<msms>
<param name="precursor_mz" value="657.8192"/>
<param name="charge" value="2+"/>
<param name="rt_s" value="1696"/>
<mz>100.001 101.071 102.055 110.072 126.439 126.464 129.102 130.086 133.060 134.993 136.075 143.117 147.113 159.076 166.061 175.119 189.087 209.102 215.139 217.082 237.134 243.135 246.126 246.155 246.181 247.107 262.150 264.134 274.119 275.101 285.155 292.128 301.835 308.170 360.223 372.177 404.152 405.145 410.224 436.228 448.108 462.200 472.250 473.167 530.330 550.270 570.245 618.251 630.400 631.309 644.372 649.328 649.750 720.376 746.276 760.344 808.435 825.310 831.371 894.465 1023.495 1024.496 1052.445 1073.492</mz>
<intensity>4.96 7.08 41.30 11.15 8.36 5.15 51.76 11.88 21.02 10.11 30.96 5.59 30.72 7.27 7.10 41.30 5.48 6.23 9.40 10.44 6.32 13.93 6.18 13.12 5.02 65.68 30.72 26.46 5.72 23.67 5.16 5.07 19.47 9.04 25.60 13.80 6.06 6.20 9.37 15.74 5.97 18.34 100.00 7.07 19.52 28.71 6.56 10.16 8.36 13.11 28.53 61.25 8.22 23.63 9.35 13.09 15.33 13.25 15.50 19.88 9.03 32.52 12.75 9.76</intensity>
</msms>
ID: QYESYNGINVK
Chance of being right: 0.99
Modified residues: none | Calculated mass: 1313.6252 Da | Precursor mass error: -1.0 ppm | Matched intensity: 31% | From protein: Vacuolar protein sorting-associated protein 26 (SMACR_04275, A0A8S9A579) | Organism: Sordaria macrospora | Observed mass: 1313.624 Da
Annotation: 129.102 [y1-H2O] | 102.055 [immonium E] | 136.075 [immonium Y] | 147.113 [y1] | 644.372 [y6] | 264.134 [a2] | 360.223 [y3] | 275.101 [b2-NH3] | 894.465 [y8] | 530.330 [y5] | 825.310 [b7-NH3] | 130.086 [y1-NH3] | 101.071 [a1] | 274.119 [b2-H2O] | 285.155 [int NGI] | 292.128 [b2] | 246.181 [y2]

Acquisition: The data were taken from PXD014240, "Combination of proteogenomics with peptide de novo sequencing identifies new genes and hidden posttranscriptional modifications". Origin (species): Sordaria macrospora. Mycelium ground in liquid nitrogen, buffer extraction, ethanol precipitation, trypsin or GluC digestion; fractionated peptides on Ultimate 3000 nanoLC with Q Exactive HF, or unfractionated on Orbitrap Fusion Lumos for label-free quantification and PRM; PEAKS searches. Sample details: strain: R19027 (wild type); genotype: wild type; genome: PRJNA391581; material: mycelium; time: 7 days; medium: BMM liquid medium; method: trypsin digestion, pH 8. Proteins were proteolysed with trypsin.